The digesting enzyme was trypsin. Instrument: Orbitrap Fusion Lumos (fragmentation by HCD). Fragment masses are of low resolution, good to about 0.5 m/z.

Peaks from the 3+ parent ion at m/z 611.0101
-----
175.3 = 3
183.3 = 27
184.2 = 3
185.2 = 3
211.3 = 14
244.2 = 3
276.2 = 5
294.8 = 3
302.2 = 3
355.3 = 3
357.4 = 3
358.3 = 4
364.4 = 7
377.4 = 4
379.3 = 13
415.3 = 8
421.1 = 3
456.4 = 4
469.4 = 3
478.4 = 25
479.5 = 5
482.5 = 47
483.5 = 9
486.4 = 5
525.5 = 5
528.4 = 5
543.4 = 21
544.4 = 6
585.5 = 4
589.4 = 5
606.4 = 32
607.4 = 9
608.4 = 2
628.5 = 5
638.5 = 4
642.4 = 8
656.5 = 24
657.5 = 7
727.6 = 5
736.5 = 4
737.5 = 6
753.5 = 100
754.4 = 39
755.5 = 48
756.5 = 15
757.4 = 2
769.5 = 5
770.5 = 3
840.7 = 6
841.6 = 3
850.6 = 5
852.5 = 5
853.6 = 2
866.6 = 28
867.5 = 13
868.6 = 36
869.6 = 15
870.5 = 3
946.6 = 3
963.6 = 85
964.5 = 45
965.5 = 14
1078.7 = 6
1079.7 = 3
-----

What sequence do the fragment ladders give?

A precursor at m/z 611.0101 with charge 3+ means a neutral mass of 1830.008 Da.

The y-ion series, read from the C-terminus, with a start of 19.018 (water plus a proton):
y1 175.3: +156.3 = R
y3 379.3: +204.0 = perhaps F + G, or G + M(+15.99) (order unknown)
y4 478.4: +99.1 = V
y5 606.4: +128.0 = K/Q
y6 753.5: +147.1 = F
y7 866.6: +113.1 = L/I
y8 963.6: +97.0 = P
From the final y ion to the full peptide (MH+): 867.4 = a gap of unknown composition

b series from the N-terminal end, starting value H+ (1.007):
b ion 456.4: +455.4 = a gap of unknown composition
b ion 585.5: +129.1 = E
b ion 642.4: +56.9 = G
b ion 755.5: +113.1 = L/I
b ion 868.6: +113.1 = L/I
b ion 1078.7: +210.1 = perhaps L/I + P (order unknown)

So far the sequence reads <gap 455.4>EGLLPLF(K/Q)V<gap 204.0>R, with masses in place of the unread parts. L stands for leucine or isoleucine, which have the same mass.

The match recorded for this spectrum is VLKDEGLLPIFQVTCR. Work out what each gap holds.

455.4 = VLKD (calculated 455.274)
204.0 = TC (calculated 204.057)
Whole peptide: calculated 1830.007 Da, measured 1830.008.

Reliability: 99%
Matched peaks: 175.3 y1, 379.3 y3, 478.4 y4, 606.4 y5, 753.5 y6, 866.6 y7, 963.6 y8, 482.5 y8²⁺, 456.4 b4, 585.5 b5, 642.4 b6, 755.5 b7, 868.6 b8, 1078.7 b10, 589.4 y5-NH3, 736.5 y6-NH3, 946.6 y8-NH3, 850.6 b8-H2O, 185.2 a2, 479.5 y4 isotope, 607.4 y5 isotope, 754.4 y6 isotope, 756.5 b7 isotope, 867.5 y7 isotope, 869.6 b8 isotope, 964.5 y8 isotope, 1079.7 b10 isotope